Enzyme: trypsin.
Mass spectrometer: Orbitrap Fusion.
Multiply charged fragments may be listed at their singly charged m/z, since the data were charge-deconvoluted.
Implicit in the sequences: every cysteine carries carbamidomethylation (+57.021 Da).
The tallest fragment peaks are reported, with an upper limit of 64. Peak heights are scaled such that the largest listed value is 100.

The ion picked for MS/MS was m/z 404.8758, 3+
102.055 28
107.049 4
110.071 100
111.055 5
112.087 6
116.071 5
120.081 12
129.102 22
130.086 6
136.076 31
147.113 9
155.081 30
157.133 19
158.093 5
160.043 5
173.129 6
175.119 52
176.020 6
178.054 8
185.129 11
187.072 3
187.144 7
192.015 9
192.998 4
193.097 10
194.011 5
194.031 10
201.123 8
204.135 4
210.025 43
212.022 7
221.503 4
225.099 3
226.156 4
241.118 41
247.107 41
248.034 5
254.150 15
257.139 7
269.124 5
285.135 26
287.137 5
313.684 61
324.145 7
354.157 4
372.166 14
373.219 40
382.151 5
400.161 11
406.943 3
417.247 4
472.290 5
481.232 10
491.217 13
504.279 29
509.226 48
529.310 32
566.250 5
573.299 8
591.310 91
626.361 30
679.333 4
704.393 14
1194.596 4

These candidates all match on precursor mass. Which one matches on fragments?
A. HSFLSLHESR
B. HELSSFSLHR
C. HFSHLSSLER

Candidate C: HFSHLSSLER.

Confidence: very high
Marked peaks: E immonium (102.055); H immonium (110.071); R-NH3 immonium (112.087); F immonium (120.081); y1-NH3+ (158.093); int. LS-CO (173.129); y1+ (175.119); int. LS (201.123); int. SH (225.099); a2+ (257.139); b2+ (285.135); y2-NH3+ (287.137); b3-H2O+ (354.157); b3+ (372.166); y3+ (417.247); a4+ (481.232); b4-H2O+ (491.217); y4+ (504.279); b4+ (509.226); y5-H2O+ (573.299); y5+ (591.310); y6+ (704.393)